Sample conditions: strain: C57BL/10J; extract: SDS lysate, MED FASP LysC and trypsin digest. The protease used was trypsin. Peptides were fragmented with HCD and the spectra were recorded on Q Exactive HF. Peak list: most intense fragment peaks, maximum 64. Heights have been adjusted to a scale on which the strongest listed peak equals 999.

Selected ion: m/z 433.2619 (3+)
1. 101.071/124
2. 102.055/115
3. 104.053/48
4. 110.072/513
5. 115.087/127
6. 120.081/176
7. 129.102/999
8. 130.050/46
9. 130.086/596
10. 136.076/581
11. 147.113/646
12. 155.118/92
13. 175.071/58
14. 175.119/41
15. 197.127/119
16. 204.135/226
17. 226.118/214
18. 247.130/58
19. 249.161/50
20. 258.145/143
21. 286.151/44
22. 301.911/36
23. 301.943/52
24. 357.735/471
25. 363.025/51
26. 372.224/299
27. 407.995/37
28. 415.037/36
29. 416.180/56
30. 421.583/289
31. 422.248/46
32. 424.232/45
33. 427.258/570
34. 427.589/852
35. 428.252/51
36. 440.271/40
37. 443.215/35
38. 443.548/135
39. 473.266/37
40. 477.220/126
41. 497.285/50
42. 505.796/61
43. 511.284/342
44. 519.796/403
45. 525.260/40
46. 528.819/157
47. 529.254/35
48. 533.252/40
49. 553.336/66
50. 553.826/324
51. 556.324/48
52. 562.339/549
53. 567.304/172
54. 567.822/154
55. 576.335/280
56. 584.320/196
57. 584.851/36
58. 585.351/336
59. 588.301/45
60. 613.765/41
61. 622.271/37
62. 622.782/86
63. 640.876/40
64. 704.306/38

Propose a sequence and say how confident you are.
QLGREVRAQLK [fairly confident]

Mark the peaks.
y1-H2O 129.102, precursor-NH3+++ 427.589, y1 147.113, y1-NH3 130.086, precursor-H2O+++ 427.258, y6++ 357.735, b9++ 519.796, b9-NH3++ 511.284, y10++ 585.351, b10++ 576.335, b5 584.320, y9++ 528.819, b10-NH3++ 567.822, a1 101.071, E immonium 102.055, a5 556.324, y7++ 422.248, internal RE 286.151

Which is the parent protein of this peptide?
Syntaxin-4 (Stx4, P70452), residues 92 to 102.

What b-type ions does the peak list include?
b5, b9 and b10.

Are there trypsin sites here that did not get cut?
Missed sites: 2, after R4 and R7.

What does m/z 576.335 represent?
The peak at m/z 576.335 is the ion b10++, which here means the first 10 residues (QLGREVRAQL), charge 2+.